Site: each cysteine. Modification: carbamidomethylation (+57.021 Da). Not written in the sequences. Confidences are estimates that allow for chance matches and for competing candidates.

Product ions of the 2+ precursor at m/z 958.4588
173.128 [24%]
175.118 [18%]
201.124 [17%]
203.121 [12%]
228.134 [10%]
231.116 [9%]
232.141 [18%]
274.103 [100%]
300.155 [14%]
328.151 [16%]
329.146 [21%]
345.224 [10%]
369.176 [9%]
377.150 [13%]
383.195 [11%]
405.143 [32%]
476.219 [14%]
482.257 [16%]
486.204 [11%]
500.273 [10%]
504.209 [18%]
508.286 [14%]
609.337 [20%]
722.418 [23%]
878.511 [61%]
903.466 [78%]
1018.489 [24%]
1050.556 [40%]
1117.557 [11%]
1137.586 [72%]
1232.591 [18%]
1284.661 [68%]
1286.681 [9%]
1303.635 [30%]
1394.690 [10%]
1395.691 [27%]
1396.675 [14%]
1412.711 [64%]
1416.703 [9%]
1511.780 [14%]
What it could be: {"TGDMVQFSGDGVLTYLGR": "good"}
PTMs: none
Chemical formula: C83H130N22O28S
Calculated mass: 1914.9146 Da
Precursor mass error: -6.0 ppm
Bond coverage: 13 of 17
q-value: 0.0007
Measured neutral mass: 1914.903 Da
Labelled peaks:
ion	m/z
y1	175.12
y2	232.14
y3	345.22
y4	508.29
y5	609.34
y6	722.42
y8	878.51
y10	1050.56
y11	1137.59
y12	1284.66
y13	1412.71
y14	1511.78
b3	274.10
b4	405.14
b5	504.21
y13-H2O	1394.69
y13-NH3	1395.69
b5-H2O	486.20
a4	377.15
a5	476.22
internal MV-CO	203.12
internal VQ	228.13
internal MV	231.12
internal GDGV	329.15

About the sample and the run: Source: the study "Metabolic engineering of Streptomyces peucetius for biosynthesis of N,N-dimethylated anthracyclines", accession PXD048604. The sample was sourced from Streptomyces peucetius subsp. caesius. Protease used: trypsin. Recorded with HCD fragmentation (instrument: Q Exactive HF).